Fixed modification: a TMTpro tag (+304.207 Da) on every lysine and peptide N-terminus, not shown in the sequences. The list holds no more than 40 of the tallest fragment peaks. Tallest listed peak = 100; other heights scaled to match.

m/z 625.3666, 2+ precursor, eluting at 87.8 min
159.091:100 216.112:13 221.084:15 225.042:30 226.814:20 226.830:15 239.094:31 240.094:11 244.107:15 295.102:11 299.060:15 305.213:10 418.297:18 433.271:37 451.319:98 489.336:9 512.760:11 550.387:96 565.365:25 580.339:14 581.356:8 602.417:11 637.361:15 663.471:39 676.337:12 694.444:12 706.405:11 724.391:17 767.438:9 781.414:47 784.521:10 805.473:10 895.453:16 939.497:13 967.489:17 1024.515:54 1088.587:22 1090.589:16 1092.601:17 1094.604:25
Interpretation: LYLFSFR
Probability correct: 0.65
Other possibilities: other, 0.35
Neutral mass: 1248.719 Da
Labelled peaks:
159.091 100 n/a
216.112 13 n/a
221.084 15 n/a
225.042 30 n/a
226.814 20 n/a
226.830 15 n/a
239.094 31 n/a
240.094 11 n/a
244.107 15 n/a
295.102 11 n/a
299.060 15 n/a
305.213 10 whole tag
418.297 18 b(1)
433.271 37 n/a
451.319 98 n/a
489.336 9 n/a
512.760 11 n/a
550.387 96 n/a
565.365 25 n/a
580.339 14 n/a
581.356 8 b(2)
602.417 11 n/a
637.361 15 n/a
663.471 39 n/a
676.337 12 n/a
694.444 12 b(3)
706.405 11 n/a
724.391 17 n/a
767.438 9 n/a
781.414 47 n/a
784.521 10 n/a
805.473 10 n/a
895.453 16 n/a
939.497 13 n/a
967.489 17 n/a
1024.515 54 n/a
1088.587 22 n/a
1090.589 16 n/a
1092.601 17 n/a
1094.604 25 n/a
Probably mixed in: QFGSGWGWLVK (3+, m/z 625.02): 451.319 [y(1)], 550.387 [y(2)], 580.339 [b(2)], 637.361 [b(3)], 663.471 [y(3)], 724.391 [b(4)], 781.414 [b(5)], 967.489 [b(6)], 1024.515 [b(7)]

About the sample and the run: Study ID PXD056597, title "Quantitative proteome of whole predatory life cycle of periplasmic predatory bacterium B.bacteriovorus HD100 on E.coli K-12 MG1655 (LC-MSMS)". Sample: Bdellovibrio bacteriovorus HD100. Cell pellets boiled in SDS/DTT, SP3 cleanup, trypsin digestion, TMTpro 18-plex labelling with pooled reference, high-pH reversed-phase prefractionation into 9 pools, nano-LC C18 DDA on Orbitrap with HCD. Recorded for this sample: strain: HD100 and K-12 MG1655; material: cell pellet; genotype: wild type; medium: Ca/HEPES buffer. Peptides were produced with trypsin as the protease. Instrument | Orbitrap Fusion Lumos.